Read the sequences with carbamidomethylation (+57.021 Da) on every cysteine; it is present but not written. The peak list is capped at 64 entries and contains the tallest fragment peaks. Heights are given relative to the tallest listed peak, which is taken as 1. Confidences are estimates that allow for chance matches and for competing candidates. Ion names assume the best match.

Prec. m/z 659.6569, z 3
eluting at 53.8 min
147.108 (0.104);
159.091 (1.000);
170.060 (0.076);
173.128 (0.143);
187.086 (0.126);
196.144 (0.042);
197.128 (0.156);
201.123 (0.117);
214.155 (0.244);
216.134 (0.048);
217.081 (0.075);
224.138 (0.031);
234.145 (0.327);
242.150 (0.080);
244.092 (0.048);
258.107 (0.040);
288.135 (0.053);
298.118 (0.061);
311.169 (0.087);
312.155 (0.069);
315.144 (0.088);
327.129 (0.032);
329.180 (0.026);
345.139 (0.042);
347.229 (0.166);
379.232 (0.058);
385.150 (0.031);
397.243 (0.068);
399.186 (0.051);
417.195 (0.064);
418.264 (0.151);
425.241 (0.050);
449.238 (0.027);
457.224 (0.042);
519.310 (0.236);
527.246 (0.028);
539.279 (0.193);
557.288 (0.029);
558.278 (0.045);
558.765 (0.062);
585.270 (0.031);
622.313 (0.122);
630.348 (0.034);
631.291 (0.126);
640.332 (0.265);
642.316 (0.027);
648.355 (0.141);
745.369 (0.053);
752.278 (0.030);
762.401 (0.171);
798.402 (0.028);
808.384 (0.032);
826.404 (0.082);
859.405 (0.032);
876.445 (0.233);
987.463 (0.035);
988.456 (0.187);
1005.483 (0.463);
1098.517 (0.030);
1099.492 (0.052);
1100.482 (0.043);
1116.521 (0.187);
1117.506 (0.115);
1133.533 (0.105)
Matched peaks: y2 234.145, y3 347.229, y4 418.264, y5 519.310, y6 648.355, y7 762.401, y8 876.445, y9 1005.483, y10 1133.533, b2 242.150, b3 329.180, b5 557.288, y2-H2O 216.134, y4-NH3^2 201.123, y6-H2O 630.348, y7-NH3 745.369, y8-NH3 859.405, y9-H2O 987.463, y9-NH3 988.456, y10-NH3 1116.521, y10-H2O^2 558.278, y10-NH3^2 558.765, b2-H2O 224.138, b3-H2O 311.169, b3-NH3 312.155, b4-NH3 425.241, b5-H2O 539.279, b6-H2O 640.332, b7-H2O 826.404, a2 214.155, internal DT 217.081, internal EN 244.092, internal QE 258.107, internal TW 288.135, internal WQ 315.144, internal NET-H2O 327.129, internal NET 345.139, internal SIDT 417.195, immonium W 159.091
Proposed peptides: {"QISIDTWQENNETALSK": "very high"}
Modifications: none
Molecular formula: C84H133N23O32
Calculated monoisotopic mass: 1975.9487 Da
Share of listed intensity explained: 77%
Bond coverage: 12 of 16
Species: Sordaria macrospora
Precursor neutral mass: 1975.949 Da

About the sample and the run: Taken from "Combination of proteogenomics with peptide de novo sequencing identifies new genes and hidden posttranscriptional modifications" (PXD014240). Sample: Sordaria macrospora. Conditions of this sample: strain: R19027 (wild type); genotype: wild type; genome: PRJNA391581; material: mycelium; time: 7 days; medium: BMM liquid medium; method: trypsin digestion, pH 8. Peptides were produced with trypsin as the protease.